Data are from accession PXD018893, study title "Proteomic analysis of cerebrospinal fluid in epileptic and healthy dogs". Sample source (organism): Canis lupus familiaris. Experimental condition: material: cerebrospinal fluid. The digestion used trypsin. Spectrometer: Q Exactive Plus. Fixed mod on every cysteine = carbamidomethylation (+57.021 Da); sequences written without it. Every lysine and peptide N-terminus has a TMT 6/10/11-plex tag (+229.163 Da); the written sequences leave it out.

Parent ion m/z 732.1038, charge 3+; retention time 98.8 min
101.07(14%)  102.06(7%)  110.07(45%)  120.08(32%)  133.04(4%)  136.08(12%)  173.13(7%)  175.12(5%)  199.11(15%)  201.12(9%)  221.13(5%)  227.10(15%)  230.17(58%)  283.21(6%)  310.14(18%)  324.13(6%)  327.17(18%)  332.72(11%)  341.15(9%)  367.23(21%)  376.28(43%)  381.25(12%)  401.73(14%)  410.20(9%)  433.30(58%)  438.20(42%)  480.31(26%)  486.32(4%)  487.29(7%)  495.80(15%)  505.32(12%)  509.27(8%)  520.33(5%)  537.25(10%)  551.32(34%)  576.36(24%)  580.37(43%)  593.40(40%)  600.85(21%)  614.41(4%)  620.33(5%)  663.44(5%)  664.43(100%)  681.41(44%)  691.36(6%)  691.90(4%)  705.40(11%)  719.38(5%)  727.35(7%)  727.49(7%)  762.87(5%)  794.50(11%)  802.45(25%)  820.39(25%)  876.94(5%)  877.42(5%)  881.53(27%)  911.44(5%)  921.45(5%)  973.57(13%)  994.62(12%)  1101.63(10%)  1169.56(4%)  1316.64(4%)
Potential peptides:
* HIIAPPDQVISLTFGK (0.99)
Molecular formula: C97[13C]8H170N22[15N]2O26
Calculated monoisotopic mass: 2193.2927 Da
Precursor error: -1.4 ppm
Explained intensity: 70%
Protein match: Procollagen C-endopeptidase enhancer (PCOLCE, A0A8C0YXT5)
Position in protein: 214-229
Neutral mass: 2193.290 Da
Fragment ions: 101.07: Imm-Q, 110.07: Imm-H, 120.08: Imm-F, 173.13: int(IS-CO), 201.12: int(IS), 230.17: cleaved tag, 310.14: int(PPD), 332.72: b(4)++, 341.15: int(PDQ), 367.23: b(1), 376.28: y(1), 381.25: b(5)++, 433.30: y(2), 438.20: int(PPDQ), 480.31: b(2), 487.29: b(7)++, 551.32: b(8)++, 580.37: y(3), 593.40: b(3), 600.85: b(9)++, 664.43: b(4), 681.41: y(4), 691.90: b(11)-H2O++, 794.50: y(5), 881.53: y(6), 973.57: b(7), 994.62: y(7), 1101.63: b(8)